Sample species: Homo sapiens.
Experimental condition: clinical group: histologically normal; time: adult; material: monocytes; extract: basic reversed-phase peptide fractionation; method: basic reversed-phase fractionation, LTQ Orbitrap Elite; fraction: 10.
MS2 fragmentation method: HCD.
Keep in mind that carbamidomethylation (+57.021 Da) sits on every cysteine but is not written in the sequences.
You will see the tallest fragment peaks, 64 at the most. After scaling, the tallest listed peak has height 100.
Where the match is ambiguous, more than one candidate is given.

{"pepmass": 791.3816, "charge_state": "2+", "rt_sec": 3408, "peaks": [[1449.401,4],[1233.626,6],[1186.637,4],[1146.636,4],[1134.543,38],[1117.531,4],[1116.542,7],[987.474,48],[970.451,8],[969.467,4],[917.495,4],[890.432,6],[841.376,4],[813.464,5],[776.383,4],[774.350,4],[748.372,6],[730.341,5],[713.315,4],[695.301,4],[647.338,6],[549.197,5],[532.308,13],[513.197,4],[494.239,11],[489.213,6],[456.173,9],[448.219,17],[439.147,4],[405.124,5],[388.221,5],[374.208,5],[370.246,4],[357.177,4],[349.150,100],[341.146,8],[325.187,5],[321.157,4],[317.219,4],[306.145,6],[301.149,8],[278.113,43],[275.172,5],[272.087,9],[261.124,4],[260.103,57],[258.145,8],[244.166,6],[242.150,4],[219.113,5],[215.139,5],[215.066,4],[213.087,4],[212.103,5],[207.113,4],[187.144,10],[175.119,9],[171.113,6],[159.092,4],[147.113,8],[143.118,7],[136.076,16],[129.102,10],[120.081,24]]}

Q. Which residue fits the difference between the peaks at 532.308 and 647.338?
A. Delta = 115.030; match: aspartate (D) (residue mass 115.027).

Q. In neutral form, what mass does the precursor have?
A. 1580.749 Da, calculated as (m/z − 1.00728) × 2.

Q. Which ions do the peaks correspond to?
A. b3 = 349.150 | b2-H2O = 260.103 | y9 = 987.474 | b2 = 278.113 | y10 = 1134.543 | immonium F = 120.081 | b4 = 448.219 | y5 = 532.308 | y9^2 = 494.239 | y1-H2O = 129.102 | internal PNED = 456.173 | y2-NH3 = 258.145 | y1 = 147.113 | internal PNE = 341.146 | y9-NH3 = 970.451 | internal AV-CO = 143.118 | y10-H2O = 1116.542 | y6 = 647.338 | internal AV = 171.113 | y2 = 275.172 | internal PN = 212.103 | internal FA = 219.113 | y7 = 776.383 | y3-H2O = 370.246 | a3 = 321.157 | y9-H2O = 969.467 | internal LQ = 242.150 | internal PNEDG = 513.197

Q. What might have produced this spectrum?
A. [+43.0058]-SFAVFPNEDGSLQK
Assignment confidence: almost certain

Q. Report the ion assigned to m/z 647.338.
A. mz=647.338; ion=y6; description=the last 6 residues (DGSLQK), charge 1+